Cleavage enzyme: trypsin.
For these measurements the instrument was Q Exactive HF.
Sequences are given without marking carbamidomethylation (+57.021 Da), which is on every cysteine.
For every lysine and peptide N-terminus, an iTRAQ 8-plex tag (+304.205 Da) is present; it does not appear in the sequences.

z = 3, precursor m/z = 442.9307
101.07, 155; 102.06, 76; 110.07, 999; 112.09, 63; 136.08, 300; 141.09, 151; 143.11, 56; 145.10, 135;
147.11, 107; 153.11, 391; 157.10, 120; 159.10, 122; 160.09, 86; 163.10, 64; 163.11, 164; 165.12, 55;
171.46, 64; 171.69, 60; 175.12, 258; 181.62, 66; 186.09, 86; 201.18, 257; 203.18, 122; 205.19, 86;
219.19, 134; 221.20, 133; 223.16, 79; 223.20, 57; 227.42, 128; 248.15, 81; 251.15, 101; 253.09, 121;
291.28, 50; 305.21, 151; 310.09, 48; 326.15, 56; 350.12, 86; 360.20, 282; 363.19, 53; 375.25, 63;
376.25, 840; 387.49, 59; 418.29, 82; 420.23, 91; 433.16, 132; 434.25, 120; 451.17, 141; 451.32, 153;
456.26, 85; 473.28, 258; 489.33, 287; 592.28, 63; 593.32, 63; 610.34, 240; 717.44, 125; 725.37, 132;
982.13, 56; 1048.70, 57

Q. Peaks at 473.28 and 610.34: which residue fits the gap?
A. The difference is 137.06, which corresponds to histidine (H), residue mass 137.06.

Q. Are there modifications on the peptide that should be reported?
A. No, nothing to report.

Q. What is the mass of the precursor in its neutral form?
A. The expression (m/z − 1.00728) × 3 evaluates to 1325.770 Da.

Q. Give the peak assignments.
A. 175.12 y(1) | 360.20 y(3) | 473.28 y(4) | 610.34 y(5) | 725.37 y(6) | 363.19 y(6)++ | 376.25 b(1) | 489.33 b(2) | 717.44 b(4) | 456.26 y(4)-NH3 | 593.32 y(5)-NH3 | 186.09 GQ internal | 223.16 HL-CO internal | 251.15 HL internal | 253.09 DH internal | 101.07 imm(Q) | 110.07 imm(H) | 112.09 imm(R-NH3)

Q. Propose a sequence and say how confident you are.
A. AIIDHLGQR
Est. probability: 99%

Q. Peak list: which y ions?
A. y1, y3, y4, y5 and y6.

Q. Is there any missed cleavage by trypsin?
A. None were missed.